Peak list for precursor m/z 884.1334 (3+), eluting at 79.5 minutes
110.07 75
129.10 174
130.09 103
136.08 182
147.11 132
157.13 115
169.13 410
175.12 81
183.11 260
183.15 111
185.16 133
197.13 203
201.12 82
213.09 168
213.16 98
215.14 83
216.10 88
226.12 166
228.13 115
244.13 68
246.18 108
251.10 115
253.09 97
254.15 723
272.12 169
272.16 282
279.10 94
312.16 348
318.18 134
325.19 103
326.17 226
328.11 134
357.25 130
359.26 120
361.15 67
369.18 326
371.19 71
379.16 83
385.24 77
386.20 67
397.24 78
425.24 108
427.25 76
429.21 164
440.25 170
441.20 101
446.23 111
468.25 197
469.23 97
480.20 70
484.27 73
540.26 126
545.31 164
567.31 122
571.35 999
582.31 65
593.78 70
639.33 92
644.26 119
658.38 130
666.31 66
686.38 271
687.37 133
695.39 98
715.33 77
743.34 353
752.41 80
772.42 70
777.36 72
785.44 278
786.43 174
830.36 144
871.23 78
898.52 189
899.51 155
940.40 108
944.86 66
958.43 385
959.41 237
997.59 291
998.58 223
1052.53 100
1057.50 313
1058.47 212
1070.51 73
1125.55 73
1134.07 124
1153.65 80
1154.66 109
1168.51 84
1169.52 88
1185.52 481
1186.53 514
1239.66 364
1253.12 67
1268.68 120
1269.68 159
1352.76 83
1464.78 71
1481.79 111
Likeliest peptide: DYIDHVSQVQPVDGVVLVDPDLVK picked at isotope +1 (0.70); alternatively DYIDHVSQVQ(deam)PVDGVVLVDPDLVK (0.15); alternatively DYIDHVSQ(deam)VQPVDGVVLVDPDLVK (0.05)
Source protein: S-arrestin (SAG, P10523)
Residues: 34-57
Species: Homo sapiens
Explained peaks for the leading candidate:
mz,ion
147.11,y1
246.18,y2
359.26,y3
571.35,y5
686.38,y6
785.44,y7
898.52,y8
997.59,y9
279.10,b2
644.26,b5
743.34,b6
830.36,b7
958.43,b8
1057.50,b9
777.36,b14(2+)
129.10,y1-H2O
130.09,y1-NH3
1168.51,b10-NH3
251.10,a2
272.12,int. VDG
312.16,int. PVD
325.19,int. VQP
326.17,int. PDL
328.11,int. DPD
369.18,int. PVDG
371.19,int. VDGV
425.24,int. LVDP
441.20,int. DPDL
468.25,int. PVDGV
567.31,int. PVDGVV
110.07,imm H
136.08,imm Y
1169.52,b10-NH3 13C

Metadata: The sample originates from Homo sapiens. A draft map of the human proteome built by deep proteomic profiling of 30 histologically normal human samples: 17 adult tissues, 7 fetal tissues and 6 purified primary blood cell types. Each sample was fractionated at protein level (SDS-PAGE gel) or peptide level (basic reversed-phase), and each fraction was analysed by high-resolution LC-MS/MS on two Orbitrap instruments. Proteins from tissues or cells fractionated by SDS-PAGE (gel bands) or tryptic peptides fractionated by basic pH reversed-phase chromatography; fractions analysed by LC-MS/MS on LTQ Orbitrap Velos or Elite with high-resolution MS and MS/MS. Sample details: clinical group: histologically normal; time: adult; material: retina; extract: SDS-PAGE gel protein fractionation; method: gel fractionation, LTQ Orbitrap Elite; fraction: 14. The protease used was trypsin. The method of fragmentation was HCD.